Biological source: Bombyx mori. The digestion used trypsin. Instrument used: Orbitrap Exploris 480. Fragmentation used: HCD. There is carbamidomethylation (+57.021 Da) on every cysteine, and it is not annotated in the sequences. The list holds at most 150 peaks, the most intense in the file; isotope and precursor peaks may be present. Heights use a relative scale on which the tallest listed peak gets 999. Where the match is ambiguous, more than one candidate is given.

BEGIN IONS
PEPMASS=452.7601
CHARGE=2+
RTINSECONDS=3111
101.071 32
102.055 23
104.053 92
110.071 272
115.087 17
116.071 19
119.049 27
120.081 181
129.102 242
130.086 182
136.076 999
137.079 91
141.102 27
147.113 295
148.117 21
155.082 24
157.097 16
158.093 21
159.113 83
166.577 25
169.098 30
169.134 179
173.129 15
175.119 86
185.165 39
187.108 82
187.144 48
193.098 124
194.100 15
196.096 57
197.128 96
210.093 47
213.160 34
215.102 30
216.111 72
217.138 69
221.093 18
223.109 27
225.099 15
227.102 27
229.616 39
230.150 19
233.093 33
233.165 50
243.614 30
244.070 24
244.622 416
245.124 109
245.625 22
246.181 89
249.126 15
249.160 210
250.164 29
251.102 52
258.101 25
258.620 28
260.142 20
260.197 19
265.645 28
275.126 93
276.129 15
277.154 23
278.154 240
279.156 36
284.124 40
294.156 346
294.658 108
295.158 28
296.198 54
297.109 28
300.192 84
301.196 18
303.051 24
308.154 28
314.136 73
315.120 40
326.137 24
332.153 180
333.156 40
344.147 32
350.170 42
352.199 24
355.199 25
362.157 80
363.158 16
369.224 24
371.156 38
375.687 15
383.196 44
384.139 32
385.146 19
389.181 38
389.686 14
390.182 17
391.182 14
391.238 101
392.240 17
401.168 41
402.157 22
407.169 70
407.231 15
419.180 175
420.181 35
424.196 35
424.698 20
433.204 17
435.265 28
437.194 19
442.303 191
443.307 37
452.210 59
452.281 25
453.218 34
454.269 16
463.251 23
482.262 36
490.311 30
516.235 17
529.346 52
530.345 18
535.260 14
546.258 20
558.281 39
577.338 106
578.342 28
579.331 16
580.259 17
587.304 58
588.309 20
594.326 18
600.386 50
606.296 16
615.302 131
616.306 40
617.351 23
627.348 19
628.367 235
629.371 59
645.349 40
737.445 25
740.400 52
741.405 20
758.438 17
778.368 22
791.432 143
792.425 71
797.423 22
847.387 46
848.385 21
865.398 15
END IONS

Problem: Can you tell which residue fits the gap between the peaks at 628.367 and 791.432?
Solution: A gap of 163.065 fits tyrosine (Y), residue mass 163.063.

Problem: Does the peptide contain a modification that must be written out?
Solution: No, nothing to report.

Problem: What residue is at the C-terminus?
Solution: K, that is, lysine.

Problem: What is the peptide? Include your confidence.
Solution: LYGEPVVK
Confidence: firm, 98%

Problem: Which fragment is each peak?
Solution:
y(1)+ 147.113
y(2)+ 246.181
y(4)+ 442.303
y(6)+ 628.367
y(7)+ 791.432
b(2)+ 277.154
y(1)-H2O+ 129.102
y(1)-NH3+ 130.086
b(7)-H2O+ 740.400
a(2)+ 249.160
internal GEP 284.124
internal PVV 296.198
internal GEPV 383.196
imm. E 102.055
imm. Y 136.076
imm. Y M+1 137.079
y(1)+ M+1 148.117
a(2)+ M+1 250.164
y(4)+ M+1 443.307
y(6)+ M+1 629.371
b(7)-H2O+ M+1 741.405

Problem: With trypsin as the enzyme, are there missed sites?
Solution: Count: 0.

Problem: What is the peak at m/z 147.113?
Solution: The signal at m/z 147.113 corresponds to y(1)+, namely the last residue (K), charge 1+.

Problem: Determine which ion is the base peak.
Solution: Ion: imm. Y. m/z: 136.076. Corresponds to the immonium ion of tyrosine.